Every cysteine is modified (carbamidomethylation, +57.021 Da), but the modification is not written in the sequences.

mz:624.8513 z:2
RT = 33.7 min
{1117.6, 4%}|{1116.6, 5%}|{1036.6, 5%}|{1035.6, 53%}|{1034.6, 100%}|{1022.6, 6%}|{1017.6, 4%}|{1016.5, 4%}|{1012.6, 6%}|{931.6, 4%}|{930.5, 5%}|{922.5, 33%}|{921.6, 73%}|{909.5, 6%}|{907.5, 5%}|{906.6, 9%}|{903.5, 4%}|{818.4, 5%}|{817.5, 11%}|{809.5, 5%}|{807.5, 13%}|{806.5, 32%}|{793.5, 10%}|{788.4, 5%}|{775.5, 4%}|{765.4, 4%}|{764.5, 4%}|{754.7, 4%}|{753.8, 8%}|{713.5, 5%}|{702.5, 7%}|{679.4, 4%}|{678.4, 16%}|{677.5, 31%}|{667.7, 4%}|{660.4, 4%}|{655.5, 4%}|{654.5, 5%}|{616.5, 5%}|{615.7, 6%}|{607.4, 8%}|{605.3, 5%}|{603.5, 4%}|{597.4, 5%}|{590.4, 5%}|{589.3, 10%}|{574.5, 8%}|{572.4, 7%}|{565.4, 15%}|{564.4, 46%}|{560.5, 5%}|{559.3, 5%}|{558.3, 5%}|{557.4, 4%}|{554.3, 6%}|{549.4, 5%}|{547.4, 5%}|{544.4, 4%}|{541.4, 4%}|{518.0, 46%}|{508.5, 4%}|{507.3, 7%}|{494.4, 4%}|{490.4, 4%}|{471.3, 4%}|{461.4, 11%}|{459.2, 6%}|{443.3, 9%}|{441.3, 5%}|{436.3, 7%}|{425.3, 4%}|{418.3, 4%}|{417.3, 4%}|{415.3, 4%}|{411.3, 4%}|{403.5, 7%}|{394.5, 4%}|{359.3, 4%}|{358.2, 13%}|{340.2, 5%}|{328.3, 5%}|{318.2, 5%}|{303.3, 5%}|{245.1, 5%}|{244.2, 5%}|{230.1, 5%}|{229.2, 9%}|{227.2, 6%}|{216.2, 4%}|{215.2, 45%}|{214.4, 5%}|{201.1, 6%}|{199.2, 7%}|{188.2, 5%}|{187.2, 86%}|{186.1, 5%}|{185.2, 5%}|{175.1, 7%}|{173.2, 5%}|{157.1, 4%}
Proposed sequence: TIIDEIGGFRK
Match probability: 0.99
Next best: -
Mods: none
Chemical formula: C56H93N15O17
Intensity explained: 62%
Bonds covered: 7 of 10
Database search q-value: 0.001
Measured neutral mass: 1247.688 Da
Fragment assignments: 1034.6 [y9] | 187.2 [a2] | 921.6 [y8] | 1035.6 [y9 13C] | 564.4 [y5] | 518.0 [y9^2] | 215.2 [b2] | 922.5 [y8 13C] | 806.5 [y7] | 677.5 [y6] | 678.4 [y6 13C] | 565.4 [y5 13C] | 807.5 [y7 13C] | 461.4 [y8^2] | 443.3 [b4] | 507.3 [y4] | 572.4 [b5] | 554.3 [b5-H2O] | 328.3 [b3] | 303.3 [y2] | 1017.6 [y9-NH3] | 903.5 [y8-H2O] | 490.4 [y4-NH3] | 660.4 [y6-NH3] | 425.3 [b4-H2O]

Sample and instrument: Conditions of this sample: organism: enrichment culture (Acetobacterium wieringae and Comamonas sp.); material: cells; medium: H2/bicarbonate minimal medium; treatment: isoprene; time: 10 days. The protease here was trypsin. MS/MS on Orbitrap Fusion Lumos, fragmentation by HCD. Fragments were measured at unit resolution, so match them within 0.5 m/z.